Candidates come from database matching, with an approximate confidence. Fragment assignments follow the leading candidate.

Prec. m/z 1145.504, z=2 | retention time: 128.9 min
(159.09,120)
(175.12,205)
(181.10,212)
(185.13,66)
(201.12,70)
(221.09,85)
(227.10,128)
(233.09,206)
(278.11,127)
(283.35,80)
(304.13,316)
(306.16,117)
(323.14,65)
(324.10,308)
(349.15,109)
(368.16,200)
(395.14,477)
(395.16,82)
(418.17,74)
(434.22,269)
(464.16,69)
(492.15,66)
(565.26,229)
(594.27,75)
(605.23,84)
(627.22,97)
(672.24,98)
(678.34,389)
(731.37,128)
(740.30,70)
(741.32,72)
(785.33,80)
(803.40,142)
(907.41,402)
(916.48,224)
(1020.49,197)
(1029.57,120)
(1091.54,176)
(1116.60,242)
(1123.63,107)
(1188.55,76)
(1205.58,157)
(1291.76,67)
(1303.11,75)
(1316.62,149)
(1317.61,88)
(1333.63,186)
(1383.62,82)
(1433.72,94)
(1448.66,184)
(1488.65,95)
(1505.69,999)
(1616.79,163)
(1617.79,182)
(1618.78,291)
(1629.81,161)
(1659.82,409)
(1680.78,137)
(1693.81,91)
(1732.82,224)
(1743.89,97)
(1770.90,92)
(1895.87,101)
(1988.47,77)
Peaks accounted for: 175.12 [y1] | 306.16 [y2] | 434.22 [y3] | 565.26 [y4] | 678.34 [y5] | 907.41 [y7] | 1020.49 [y8] | 1091.54 [y9] | 1205.58 [y10] | 1333.63 [y11] | 1448.66 [y12] | 1505.69 [y13] | 1618.78 [y14] | 1732.82 [y15] | 1895.87 [y16] | 324.10 [b2] | 395.14 [b3] | 672.24 [b5] | 785.33 [b6] | 1188.55 [y10-NH3] | 1316.62 [y11-NH3] | 1488.65 [y13-NH3] | 185.13 [int AI] | 278.11 [int YN] | 349.15 [int AYN]
Proposed peptide: YC[+57.0215]AYNIGDQNAINDLMQMR (confidence 99%)
Modified residues: carbamidomethylation on C2
Theoretical neutral mass: 2288.9977 Da
Bond coverage: 16 of 18
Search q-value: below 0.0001
Protein's organism: Dicentrarchus labrax
Measured neutral mass: 2288.993 Da
Order not shown by the fragments: Y1-C2, N13-D14

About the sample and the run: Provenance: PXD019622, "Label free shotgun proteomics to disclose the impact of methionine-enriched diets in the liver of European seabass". Material from Dicentrarchus labrax was analysed. The sample: material: liver; time: 85 days of feeding. Cleaved with trypsin. Measured on Q Exactive.